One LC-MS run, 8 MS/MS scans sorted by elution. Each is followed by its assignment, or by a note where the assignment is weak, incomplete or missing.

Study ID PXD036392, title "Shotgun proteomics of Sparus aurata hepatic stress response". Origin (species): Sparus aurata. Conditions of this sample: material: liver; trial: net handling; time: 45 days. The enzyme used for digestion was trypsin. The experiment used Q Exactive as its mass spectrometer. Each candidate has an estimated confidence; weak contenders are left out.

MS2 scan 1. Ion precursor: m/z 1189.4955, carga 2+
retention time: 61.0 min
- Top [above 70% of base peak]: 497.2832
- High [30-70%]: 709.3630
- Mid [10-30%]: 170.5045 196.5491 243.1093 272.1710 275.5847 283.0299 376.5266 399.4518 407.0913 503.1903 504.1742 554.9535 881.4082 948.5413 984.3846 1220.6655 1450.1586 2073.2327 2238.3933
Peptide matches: {"QNYDPDASYDVNDGDPDPQPR": "fairly confident, 90%"}
Annotation: y2 = 272.17; y4 = 497.28; y6 = 709.36; y8 = 881.41; b2 = 243.11; b4-18 = 503.19; b4-17 = 504.17

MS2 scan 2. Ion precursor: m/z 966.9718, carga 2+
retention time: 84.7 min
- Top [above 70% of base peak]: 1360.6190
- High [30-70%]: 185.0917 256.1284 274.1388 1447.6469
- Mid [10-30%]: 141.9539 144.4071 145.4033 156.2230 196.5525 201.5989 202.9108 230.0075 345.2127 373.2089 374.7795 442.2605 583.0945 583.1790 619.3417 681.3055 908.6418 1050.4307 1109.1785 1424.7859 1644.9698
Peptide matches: {"TTAVLSPC(+57.02)GTYYTLNGSK": "fairly confident, 90%"}
Annotation: y6 = 619.34; y12 = 1360.62; y13 = 1447.65; b3 = 274.14; b4 = 373.21; b2-18 = 185.09; b3-18 = 256.13; a4 = 345.21

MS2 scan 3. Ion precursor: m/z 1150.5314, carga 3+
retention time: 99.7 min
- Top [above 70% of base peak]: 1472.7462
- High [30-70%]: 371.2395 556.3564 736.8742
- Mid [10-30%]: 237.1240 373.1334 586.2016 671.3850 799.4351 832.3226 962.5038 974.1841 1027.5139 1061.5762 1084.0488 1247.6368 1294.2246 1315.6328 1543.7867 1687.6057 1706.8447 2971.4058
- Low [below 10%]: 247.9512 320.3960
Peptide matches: {"AEGDSC(+57.02)SLSEFTITGSTYAPQGEVYQDGKPVR": "fairly confident, 90%"}
Annotation: y3 = 371.24; y5 = 556.36; y6 = 671.39; y7 = 799.44; y8 = 962.50; y9 = 1061.58; y11 = 1247.64; y13 = 1472.75; y13^2+ = 736.87; y14 = 1543.79; y15 = 1706.84; y24^2+ = 1315.63; b4 = 373.13

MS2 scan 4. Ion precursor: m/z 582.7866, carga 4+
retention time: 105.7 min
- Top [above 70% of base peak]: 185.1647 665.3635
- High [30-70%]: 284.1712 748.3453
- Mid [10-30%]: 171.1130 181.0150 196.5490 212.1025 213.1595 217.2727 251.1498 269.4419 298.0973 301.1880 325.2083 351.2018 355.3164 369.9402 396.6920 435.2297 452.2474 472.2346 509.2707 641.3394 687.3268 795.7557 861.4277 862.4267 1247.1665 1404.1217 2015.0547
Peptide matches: {"IVATGVC(+57.02)HTDLYHLFEGMHK": "fairly confident, 90%"}
Annotation: y2 = 284.17; y4 = 472.23; y6 = 748.35; y7 = 861.43; b2 = 213.16; a2 = 185.16

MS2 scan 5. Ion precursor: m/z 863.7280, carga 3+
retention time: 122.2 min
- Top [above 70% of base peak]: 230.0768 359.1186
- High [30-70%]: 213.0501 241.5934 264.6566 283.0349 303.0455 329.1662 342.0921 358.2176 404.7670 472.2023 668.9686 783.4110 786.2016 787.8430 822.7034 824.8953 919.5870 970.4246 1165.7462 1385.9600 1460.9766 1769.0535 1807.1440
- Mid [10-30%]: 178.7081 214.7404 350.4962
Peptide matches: {"NDEIIEYGPFRDVAPFSEDTM(+15.99)K": "tentative, 60%", "none of these": "tentative, 40%"}
Annotation: y8 = 970.42; b2 = 230.08; b3 = 359.12; b4 = 472.20; b2-17 = 213.05; b3-17 = 342.09

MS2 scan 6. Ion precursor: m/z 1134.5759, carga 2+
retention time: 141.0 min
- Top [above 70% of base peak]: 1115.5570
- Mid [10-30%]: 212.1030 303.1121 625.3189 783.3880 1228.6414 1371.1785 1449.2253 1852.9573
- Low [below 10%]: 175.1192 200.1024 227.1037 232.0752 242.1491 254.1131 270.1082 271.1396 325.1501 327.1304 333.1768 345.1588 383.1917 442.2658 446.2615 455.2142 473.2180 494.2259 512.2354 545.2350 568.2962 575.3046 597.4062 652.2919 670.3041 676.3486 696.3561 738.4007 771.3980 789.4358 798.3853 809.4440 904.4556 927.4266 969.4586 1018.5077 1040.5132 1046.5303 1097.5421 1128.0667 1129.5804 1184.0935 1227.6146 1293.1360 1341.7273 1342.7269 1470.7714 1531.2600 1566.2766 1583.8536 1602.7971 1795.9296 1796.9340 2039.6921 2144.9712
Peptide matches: {"AC(+57.02)ALGPDLELLPGGDLTEIGEK": "confident, 99%"}
Annotation: y3 = 333.18; y4 = 446.26; y5 = 575.30; y6 = 676.35; y7 = 789.44; y8 = 904.46; y10 = 1018.51; y11 = 1115.56; y12 = 1228.64; y13 = 1341.73; y14 = 1470.77; y15 = 1583.85; y17 = 1795.93; y18 = 1852.96; b2 = 232.08; b3 = 303.11; b5 = 473.22; b8 = 798.39; b9 = 927.43; b10 = 1040.51; y11-18 = 1097.54; int PGG = 212.10; int ALG = 242.15; int GPD = 270.11; int PGGD = 327.13; int C(+57.02)AL = 345.16; int LGPD = 383.19; int PDLE = 455.21; int PDLEL = 568.30; y13 13C = 1342.73; y17 13C = 1796.93

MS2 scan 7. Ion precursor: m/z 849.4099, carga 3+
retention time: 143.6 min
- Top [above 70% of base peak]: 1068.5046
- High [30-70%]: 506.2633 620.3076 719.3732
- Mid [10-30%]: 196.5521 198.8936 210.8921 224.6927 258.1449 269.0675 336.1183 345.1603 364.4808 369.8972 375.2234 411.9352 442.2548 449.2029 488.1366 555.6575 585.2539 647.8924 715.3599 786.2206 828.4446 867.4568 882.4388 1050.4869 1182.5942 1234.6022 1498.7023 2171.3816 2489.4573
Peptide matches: {"ILQGSSELGYDAMLGEYVNMVEK": "fairly confident, 90%"}
Annotation: y3 = 375.22; y4 = 506.26; y5 = 620.31; y6 = 719.37; y7 = 882.44; y9 = 1068.50; y13 = 1498.70; b7 = 715.36; b8 = 828.44; b12 = 1234.60; y2-18 = 258.14; y9-18 = 1050.49; b9-18 = 867.46; int GYD = 336.12; int VNM = 345.16; int LGYD = 449.20

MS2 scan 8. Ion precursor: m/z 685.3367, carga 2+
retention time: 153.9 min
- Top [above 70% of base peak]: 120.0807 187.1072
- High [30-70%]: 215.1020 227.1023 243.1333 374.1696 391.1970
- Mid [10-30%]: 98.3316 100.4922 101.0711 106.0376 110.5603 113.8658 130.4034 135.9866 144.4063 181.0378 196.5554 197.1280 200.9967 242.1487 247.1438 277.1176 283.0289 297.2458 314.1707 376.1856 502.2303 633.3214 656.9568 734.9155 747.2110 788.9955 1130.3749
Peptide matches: {"DVVFEFPEFQL": "fairly confident, 90%"}
Annotation: y5 = 633.32; b2 = 215.10; b3 = 314.17; y2-18 = 242.15; y2-17 = 243.13; a2 = 187.11; int EFP = 374.17; int VFE = 376.19; int PEFQ = 502.23; immonium Q = 101.07; immonium F = 120.08